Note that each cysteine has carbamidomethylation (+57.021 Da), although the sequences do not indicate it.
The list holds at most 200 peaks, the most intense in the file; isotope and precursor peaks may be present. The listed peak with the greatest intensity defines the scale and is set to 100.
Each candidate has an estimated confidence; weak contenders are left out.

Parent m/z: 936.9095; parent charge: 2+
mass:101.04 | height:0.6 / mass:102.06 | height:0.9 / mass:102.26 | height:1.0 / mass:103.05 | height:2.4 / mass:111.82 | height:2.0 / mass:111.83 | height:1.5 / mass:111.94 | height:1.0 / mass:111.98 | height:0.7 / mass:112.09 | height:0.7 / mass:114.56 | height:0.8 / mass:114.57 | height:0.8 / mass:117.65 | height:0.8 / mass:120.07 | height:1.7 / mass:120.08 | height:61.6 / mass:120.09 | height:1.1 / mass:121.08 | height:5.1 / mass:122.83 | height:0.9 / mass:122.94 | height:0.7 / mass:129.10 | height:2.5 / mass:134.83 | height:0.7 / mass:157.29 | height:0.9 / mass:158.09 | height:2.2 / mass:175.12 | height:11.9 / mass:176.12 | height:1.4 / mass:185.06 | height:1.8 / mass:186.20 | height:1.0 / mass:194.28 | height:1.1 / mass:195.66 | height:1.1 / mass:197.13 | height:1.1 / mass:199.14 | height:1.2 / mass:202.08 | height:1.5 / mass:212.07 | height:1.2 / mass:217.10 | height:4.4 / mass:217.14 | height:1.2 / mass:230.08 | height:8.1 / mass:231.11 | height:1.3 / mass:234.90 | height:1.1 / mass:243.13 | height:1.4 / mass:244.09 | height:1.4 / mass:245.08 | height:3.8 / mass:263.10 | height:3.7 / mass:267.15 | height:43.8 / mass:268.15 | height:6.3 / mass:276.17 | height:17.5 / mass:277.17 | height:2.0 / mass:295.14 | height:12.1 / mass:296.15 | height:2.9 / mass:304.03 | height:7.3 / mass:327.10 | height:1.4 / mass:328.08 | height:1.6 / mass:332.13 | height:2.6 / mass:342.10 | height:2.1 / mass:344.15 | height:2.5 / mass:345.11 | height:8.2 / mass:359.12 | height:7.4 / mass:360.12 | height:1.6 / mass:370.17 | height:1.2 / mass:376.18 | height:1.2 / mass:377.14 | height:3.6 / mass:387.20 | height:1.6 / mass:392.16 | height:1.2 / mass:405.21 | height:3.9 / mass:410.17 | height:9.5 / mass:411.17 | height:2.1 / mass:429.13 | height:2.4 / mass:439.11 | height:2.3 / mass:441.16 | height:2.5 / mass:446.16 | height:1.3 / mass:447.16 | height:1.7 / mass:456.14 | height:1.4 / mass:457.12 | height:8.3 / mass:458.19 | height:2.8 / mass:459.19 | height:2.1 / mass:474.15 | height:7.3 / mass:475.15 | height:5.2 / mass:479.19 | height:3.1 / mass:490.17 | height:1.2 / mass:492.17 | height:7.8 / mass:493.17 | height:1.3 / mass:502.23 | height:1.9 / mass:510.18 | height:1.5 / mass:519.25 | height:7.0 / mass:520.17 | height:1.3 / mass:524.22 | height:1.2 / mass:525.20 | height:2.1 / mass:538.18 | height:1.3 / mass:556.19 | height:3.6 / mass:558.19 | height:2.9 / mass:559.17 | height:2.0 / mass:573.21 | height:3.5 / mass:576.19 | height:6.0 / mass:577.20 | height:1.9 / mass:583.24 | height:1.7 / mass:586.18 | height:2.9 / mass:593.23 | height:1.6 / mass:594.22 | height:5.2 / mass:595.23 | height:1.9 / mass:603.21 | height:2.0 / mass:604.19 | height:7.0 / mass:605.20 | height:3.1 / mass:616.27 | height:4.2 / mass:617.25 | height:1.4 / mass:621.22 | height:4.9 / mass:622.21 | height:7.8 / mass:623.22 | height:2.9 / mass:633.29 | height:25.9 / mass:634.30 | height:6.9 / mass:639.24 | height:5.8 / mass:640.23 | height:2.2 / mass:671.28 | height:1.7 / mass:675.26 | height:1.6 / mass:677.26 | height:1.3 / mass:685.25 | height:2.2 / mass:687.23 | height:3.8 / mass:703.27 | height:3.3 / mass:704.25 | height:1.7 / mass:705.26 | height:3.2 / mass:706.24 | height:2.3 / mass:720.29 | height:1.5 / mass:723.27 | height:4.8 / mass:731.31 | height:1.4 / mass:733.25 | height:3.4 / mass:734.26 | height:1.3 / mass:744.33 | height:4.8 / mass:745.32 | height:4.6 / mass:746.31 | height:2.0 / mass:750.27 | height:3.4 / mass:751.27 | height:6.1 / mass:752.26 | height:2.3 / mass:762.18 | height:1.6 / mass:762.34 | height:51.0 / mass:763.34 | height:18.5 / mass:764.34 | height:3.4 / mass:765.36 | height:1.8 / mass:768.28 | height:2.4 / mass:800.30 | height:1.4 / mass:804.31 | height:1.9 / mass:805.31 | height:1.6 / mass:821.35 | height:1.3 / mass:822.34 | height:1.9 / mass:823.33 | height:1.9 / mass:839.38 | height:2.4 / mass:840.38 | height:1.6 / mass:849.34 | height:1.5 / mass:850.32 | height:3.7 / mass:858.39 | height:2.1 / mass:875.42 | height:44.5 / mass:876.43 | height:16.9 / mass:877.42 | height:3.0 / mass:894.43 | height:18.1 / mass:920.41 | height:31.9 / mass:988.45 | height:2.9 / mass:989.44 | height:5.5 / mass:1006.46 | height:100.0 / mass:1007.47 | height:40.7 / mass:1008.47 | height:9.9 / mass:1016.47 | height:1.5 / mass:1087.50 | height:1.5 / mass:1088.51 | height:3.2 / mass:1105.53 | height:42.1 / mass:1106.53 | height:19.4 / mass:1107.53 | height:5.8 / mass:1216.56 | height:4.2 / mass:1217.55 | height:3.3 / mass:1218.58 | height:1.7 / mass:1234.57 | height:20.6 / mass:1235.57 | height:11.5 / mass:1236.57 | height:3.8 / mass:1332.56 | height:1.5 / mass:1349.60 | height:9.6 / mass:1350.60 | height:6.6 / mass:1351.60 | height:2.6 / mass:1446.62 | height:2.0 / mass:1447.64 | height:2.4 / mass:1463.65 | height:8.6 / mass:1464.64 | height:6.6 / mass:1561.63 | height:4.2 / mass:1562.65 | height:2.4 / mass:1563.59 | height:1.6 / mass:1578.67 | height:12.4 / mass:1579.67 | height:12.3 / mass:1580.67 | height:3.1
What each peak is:
y8	1006.46
immonium F	120.08
y6	762.34
y7	875.42
a2	267.15
y9	1105.53
y8+i	1007.47
y5	633.29
y10	1234.57
y9+i	1106.53
y6+i	763.34
y2	276.17
y7+i	876.43
y13	1578.67
y13+i	1579.67
b2	295.14
y1	175.12
y10+i	1235.57
y8+2i	1008.47
y11	1349.60
b3	410.17
y12	1463.65
int. DND	345.11
int. DN	230.08
int. FDND	492.17
b5-NH3	622.21
int. NDE	359.12
int. DNDE	474.15
y4	519.25
y5+i	634.30
y11+i	1350.60
a2+i	268.15
b6-NH3	751.27
y9+2i	1107.53
b5	639.24
y8-NH3	989.44
immonium F+i	121.08
y6-H2O	744.33
y6-NH3	745.32
y5-NH3	616.27
y10-H2O	1216.56
y3	405.21
int. DE	245.08
y10+2i	1236.57
b7-NH3	850.32
int. FD	263.10
int. FDN	377.14
y6+2i	764.34
b6-H2O	750.27
y10-NH3	1217.55
y9-NH3	1088.51
y13+2i	1580.67
b5-NH3+i	623.22
y8-H2O	988.45
b2+i	296.15
int. NDEV	458.19
y11+2i	1351.60
int. DEV	344.15
b6	768.28
y1-NH3	158.09
y7-NH3	858.39
b3+i	411.17
y6-NH3+i	746.31
y12-NH3	1446.62
y2+i	277.17
y4-NH3	502.23
y3-H2O	387.20
b7-H2O	849.34
int. DN-CO	202.08
y11-NH3	1332.56
y1+i	176.12
int. IE	243.13
int. EN	244.09
int. VM	231.11
int. FDND+i	493.17
b4	524.22
b3-H2O	392.16
immonium E	102.06
immonium R-NH3	112.09
Putative peptide: FFDNDEVMIENNETR 0.99
Precursor mass error: +2.6 ppm
Protein match: Cytolethal distending toxin subunit A (HCBAA847_0732, A0AAI8MLM7)
Measured neutral mass: 1871.804 Da

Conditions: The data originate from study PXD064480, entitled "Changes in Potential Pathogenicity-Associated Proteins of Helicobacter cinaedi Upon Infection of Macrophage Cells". The sample was prepared from Helicobacter cinaedi CCUG 18818 = ATCC BAA-847. Sample details: strain: ATCC BAA-847. Protease for the digest: trypsin. Note that the instrument was Q Exactive HF.